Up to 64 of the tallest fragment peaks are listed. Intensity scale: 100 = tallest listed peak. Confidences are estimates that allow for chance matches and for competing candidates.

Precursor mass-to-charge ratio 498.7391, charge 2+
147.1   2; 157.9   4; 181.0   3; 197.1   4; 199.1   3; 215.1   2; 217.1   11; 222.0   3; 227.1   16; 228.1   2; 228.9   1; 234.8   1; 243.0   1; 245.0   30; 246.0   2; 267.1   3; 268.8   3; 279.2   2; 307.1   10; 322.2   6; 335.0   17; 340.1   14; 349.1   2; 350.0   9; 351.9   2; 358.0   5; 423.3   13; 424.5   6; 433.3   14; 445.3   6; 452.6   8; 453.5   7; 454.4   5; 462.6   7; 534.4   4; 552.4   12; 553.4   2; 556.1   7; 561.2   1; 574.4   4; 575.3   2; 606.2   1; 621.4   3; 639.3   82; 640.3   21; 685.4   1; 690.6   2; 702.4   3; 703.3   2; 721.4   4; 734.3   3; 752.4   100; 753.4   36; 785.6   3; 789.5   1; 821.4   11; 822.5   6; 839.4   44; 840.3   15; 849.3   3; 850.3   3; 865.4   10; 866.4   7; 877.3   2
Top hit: (+26)-MSLSEFEK (prob. 85%)
Modifications: an acetaldehyde adduct on the N-terminus
Calculated mass: 995.4634 Da
Mass error: +0.3 ppm
From protein: DNA topoisomerase 4 subunit A (parC, Q45066)
Stretches of unproven order: E7-K8
What each peak is:
147.1   2 [unassigned]; 157.9   4 [b1]; 181.0   3 [unassigned]; 197.1   4 [unassigned]; 199.1   3 [unassigned]; 215.1   2 [unassigned]; 217.1   11 [a2]; 222.0   3 [unassigned]; 227.1   16 [b2-H2O]; 228.1   2 [unassigned]; 228.9   1 [unassigned]; 234.8   1 [unassigned]; 243.0   1 [unassigned]; 245.0   30 [b2]; 246.0   2 [unassigned]; 267.1   3 [unassigned]; 268.8   3 [unassigned]; 279.2   2 [unassigned]; 307.1   10 [unassigned]; 322.2   6 [unassigned]; 335.0   17 [unassigned]; 340.1   14 [b3-H2O]; 349.1   2 [unassigned]; 350.0   9 [unassigned]; 351.9   2 [unassigned]; 358.0   5 [unassigned]; 423.3   13 [y3]; 424.5   6 [unassigned]; 433.3   14 [unassigned]; 445.3   6 [b4]; 452.6   8 [unassigned]; 453.5   7 [unassigned]; 454.4   5 [unassigned]; 462.6   7 [unassigned]; 534.4   4 [y4-H2O]; 552.4   12 [y4]; 553.4   2 [y4+i]; 556.1   7 [unassigned]; 561.2   1 [unassigned]; 574.4   4 [unassigned]; 575.3   2 [unassigned]; 606.2   1 [unassigned]; 621.4   3 [y5-H2O]; 639.3   82 [y5]; 640.3   21 [y5+i]; 685.4   1 [unassigned]; 690.6   2 [unassigned]; 702.4   3 [unassigned]; 703.3   2 [unassigned]; 721.4   4 [b6]; 734.3   3 [unassigned]; 752.4   100 [y6]; 753.4   36 [y6+i]; 785.6   3 [unassigned]; 789.5   1 [unassigned]; 821.4   11 [y7-H2O]; 822.5   6 [y7-H2O+i]; 839.4   44 [y7]; 840.3   15 [y7+i]; 849.3   3 [unassigned]; 850.3   3 [unassigned]; 865.4   10 [unassigned]; 866.4   7 [unassigned]; 877.3   2 [unassigned]

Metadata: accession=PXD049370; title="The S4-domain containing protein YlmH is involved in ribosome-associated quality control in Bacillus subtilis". organism=Bacillus subtilis subsp. subtilis str. 168. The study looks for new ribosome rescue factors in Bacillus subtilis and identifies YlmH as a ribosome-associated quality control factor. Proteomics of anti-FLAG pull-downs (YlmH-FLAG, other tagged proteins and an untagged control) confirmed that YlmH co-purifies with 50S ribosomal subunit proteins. Sample details: strain: 168; material: cells; medium: LB; extract: anti-FLAG affinity pull-down, in-gel tryptic digest. Protease: trypsin. The peptides were measured on Q Exactive Plus. The fragment scans are low resolution (about ±0.5 m/z).